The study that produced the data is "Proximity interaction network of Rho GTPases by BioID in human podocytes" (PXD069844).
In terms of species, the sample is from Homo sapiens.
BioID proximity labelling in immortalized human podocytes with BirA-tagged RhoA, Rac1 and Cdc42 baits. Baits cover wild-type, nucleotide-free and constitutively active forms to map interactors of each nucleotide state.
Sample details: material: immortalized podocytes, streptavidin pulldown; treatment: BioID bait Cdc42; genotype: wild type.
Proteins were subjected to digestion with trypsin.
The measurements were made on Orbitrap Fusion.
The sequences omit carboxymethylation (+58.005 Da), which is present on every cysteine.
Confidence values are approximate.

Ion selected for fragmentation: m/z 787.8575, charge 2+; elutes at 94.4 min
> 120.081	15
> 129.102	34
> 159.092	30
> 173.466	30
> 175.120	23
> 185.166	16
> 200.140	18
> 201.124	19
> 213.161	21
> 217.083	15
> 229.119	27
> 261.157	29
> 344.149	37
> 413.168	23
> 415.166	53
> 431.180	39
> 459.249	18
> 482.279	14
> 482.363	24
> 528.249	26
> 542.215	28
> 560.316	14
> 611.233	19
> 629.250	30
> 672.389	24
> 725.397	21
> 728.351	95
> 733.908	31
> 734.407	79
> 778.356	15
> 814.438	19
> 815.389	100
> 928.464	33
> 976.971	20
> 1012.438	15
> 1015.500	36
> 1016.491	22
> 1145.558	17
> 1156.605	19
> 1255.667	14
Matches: {"(+27.99)-SLDSESISPGDFHR": "85%"}
Monoisotopic mass: 1573.7009 Da
Intensity explained: 46%
Protein match: Rho GTPase-activating protein 29 (ARHGAP29, Q52LW3)
Protein's organism: Homo sapiens
Precursor neutral mass: 1573.700 Da
Residues the ladder does not order: S1-L2, P9-D11, F12-H13
Ions assigned: 175.120 -> y1, 459.249 -> y3, 728.351 -> y6, 815.389 -> y7, 928.464 -> y8, 1015.500 -> y9, 229.119 -> b2, 344.149 -> b3, 431.180 -> b4, 413.168 -> b4-H2O, 542.215 -> b5-H2O, 629.250 -> b6-H2O, 201.124 -> a2, 217.083 -> int(SE), 120.081 -> immonium F